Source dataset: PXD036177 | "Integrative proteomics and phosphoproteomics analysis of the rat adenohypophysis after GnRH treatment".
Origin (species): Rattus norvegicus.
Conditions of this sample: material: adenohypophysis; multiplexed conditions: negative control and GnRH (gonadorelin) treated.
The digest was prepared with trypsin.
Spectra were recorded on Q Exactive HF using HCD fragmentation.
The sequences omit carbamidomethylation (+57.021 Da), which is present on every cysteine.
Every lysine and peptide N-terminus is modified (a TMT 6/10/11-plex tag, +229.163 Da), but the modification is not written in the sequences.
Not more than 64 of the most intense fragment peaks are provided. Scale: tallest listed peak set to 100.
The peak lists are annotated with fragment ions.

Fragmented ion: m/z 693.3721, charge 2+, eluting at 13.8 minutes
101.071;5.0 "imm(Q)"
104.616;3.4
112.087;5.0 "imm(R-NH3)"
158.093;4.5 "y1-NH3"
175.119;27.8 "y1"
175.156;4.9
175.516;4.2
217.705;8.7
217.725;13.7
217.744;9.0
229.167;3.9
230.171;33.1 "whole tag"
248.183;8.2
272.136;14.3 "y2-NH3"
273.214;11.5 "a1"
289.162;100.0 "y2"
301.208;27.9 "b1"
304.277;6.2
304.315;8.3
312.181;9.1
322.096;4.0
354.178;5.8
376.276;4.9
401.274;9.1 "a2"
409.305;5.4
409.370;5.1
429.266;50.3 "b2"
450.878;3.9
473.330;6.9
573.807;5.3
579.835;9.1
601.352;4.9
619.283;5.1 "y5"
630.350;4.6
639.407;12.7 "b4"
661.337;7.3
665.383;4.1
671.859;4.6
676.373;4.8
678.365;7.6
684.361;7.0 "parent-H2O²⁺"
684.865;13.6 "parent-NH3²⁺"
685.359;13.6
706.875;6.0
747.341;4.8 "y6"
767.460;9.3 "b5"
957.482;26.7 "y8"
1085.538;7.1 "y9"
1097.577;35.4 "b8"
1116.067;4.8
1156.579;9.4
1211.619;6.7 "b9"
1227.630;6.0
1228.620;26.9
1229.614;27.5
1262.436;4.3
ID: AQPLQNTDNR
Confidence in the match: 0.99
Runners-up: n/a
Elemental formula: C54[13C]4H97N18[15N]O20
Calculated monoisotopic mass: 1384.7262 Da
Error: +2.5 ppm
Intensity explained: 61%
Cleavages seen: 6 of 9
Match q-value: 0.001
Organism: Rattus norvegicus